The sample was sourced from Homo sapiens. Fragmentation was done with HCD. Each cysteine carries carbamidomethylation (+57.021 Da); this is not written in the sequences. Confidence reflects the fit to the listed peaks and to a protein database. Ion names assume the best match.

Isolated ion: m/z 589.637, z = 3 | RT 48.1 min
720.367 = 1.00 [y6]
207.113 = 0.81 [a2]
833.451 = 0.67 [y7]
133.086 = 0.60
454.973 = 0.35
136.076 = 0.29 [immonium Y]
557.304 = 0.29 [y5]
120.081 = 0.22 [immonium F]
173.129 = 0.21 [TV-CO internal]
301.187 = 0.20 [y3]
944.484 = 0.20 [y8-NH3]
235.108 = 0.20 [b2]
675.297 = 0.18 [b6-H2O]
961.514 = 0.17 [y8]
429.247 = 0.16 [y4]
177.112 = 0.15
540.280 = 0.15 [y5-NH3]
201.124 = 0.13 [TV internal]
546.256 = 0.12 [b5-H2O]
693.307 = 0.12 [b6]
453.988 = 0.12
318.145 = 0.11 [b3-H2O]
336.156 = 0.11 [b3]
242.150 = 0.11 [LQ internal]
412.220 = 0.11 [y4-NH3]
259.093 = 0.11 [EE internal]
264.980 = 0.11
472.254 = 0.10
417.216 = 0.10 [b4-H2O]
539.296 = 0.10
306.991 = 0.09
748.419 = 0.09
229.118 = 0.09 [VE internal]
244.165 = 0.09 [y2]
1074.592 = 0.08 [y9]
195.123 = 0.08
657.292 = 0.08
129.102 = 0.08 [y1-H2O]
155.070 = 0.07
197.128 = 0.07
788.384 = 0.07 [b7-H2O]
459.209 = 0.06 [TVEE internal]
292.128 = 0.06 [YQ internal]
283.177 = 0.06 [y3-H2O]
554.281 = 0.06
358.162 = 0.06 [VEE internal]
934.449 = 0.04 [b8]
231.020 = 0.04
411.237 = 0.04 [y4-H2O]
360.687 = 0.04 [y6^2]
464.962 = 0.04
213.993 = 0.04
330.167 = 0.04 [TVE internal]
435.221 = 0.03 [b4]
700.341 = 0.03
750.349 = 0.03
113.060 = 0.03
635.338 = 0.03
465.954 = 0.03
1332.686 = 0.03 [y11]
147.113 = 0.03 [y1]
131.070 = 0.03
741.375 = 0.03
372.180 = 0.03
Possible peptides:
- SFTVEELQIYQQGPK - confident
Elemental formula: C80H123N19O26
Organism: Homo sapiens
Order taken from the database: S1-F2